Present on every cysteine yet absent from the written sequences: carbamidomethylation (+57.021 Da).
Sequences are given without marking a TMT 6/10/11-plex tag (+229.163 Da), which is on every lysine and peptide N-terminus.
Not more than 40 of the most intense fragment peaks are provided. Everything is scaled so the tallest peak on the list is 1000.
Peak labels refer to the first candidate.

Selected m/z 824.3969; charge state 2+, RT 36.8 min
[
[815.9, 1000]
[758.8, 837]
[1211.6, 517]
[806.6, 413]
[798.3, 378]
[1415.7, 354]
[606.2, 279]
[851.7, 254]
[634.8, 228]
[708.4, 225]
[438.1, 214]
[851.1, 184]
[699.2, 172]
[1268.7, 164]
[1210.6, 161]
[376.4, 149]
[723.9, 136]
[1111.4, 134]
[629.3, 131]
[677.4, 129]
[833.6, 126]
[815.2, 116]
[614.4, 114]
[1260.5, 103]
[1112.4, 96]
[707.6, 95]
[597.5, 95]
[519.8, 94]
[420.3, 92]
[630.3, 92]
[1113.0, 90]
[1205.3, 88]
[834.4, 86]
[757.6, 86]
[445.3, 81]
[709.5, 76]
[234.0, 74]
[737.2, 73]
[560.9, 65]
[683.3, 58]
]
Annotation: y2 at 234.0, y4 at 438.1, b2 at 445.3, b8 at 1111.4, b9 at 1210.6, y6-NH3 at 683.3, y7-NH3 at 798.3, b8 M+1 at 1112.4
Top candidate: SQPAGYDYVGFTN, fair, 80%
Measured neutral mass: 1646.779 Da

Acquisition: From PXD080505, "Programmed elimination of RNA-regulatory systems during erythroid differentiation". Species listed for the study: Homo sapiens and Mus musculus. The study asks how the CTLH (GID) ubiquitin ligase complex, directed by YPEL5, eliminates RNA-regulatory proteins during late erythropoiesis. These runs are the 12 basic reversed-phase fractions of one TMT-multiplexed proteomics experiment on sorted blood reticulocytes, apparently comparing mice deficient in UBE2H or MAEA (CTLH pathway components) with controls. The sample: material: sorted blood reticulocytes; method: TMT multiplexed, SPS-MS3 with FAIMS; fraction: BPRP fraction 11. Protein cleavage by trypsin. Frag. method: CID. Fragments were measured at unit resolution, so match them within 0.5 m/z.